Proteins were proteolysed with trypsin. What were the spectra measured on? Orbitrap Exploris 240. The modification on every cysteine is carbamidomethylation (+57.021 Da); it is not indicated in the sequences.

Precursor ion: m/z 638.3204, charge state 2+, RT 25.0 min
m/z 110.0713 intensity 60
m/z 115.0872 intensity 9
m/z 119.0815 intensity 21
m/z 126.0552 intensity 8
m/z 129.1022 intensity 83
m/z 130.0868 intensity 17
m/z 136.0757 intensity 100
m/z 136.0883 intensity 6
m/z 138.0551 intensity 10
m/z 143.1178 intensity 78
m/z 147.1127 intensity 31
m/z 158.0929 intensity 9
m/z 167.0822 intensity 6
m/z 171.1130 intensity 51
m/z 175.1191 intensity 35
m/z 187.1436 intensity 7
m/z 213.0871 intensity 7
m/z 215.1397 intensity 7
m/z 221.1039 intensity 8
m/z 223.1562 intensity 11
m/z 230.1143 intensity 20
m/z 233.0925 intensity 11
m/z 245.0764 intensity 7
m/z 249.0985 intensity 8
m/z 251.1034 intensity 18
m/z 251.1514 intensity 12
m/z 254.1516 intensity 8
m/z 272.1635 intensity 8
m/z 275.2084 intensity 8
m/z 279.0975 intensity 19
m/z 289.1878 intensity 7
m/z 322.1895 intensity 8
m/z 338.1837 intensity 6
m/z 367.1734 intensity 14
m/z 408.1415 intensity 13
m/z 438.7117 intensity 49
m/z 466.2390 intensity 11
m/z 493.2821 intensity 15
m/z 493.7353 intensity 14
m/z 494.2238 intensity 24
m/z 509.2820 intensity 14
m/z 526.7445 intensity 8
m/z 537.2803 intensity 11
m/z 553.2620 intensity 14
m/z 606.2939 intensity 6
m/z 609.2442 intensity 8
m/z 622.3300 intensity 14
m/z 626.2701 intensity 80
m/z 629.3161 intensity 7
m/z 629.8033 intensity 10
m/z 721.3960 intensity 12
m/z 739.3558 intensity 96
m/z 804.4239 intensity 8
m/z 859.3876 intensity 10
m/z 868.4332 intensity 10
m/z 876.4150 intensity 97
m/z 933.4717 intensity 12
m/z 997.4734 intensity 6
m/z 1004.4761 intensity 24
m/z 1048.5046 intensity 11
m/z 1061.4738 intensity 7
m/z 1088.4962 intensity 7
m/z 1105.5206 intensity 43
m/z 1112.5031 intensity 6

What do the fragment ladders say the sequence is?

Given a precursor m/z of 638.3204 and a charge of 2+, the neutral mass equals 1274.626 Da.

Reading from the C-terminal end, the y series starts at water plus a proton (19.018):
y1 175.1191: +156.1013 = R
y2 338.1837: +163.0646 = Y
y3 466.2390: +128.0553 = Q
y4 626.2701: +160.0311 = C(+57.02)
y5 739.3558: +113.0857 = L/I
y6 876.4150: +137.0592 = H
y7 1004.4761: +128.0611 = Q
y8 1105.5206: +101.0445 = T
MH+ minus the last y ion: 170.11 = a gap (could be A + V, or G + L/I, in either order)

For the b series, read from the N-terminus and start from a proton (1.007):
b2 171.1130: +170.1057 = a gap (could be A + V, or G + L/I, in either order)
b3 272.1635: +101.0505 = T
b5 537.2803: +265.1168 = a gap (could be H + Q, in either order)

So far the sequence reads [170.1057]TQHLCQYR, with masses in place of the unread parts. Read L as L or I.

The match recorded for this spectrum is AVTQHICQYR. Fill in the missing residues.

AV accounts for the 170.1057 gap (calc. 170.106).
The whole peptide comes to 1274.619 Da, against 1274.626 measured.

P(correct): 0.99
Fragment ions:
imm. Y: 136.08
y6: 876.42
y5: 739.36
y4: 626.27
a2: 143.12
imm. H: 110.07
b2: 171.11
y6++: 438.71
y8: 1105.52
y1: 175.12
y7: 1004.48
y7-NH3++: 494.22
int. TQ: 230.11
y8++: 553.26
int. TQH: 367.17
a5: 509.28
int. HI: 251.15
b5: 537.28
int. HI-CO: 223.16
y3: 466.24
parent-NH3++: 629.80
y6-NH3: 859.39
y1-NH3: 158.09
b3-H2O: 254.15
b3: 272.16
y4-NH3: 609.24
y8-NH3: 1088.50
parent-H2O++: 629.32
y2: 338.18
Probable second peptide in the scan: YDEM[Oxidation]VESMKK, 2+, precursor 638.28. Ions: y1 147.11, y2 275.21, b2 279.10, b3 408.14, y4 493.28, y6 721.40, y7 868.43, y8 997.47, y9 1112.50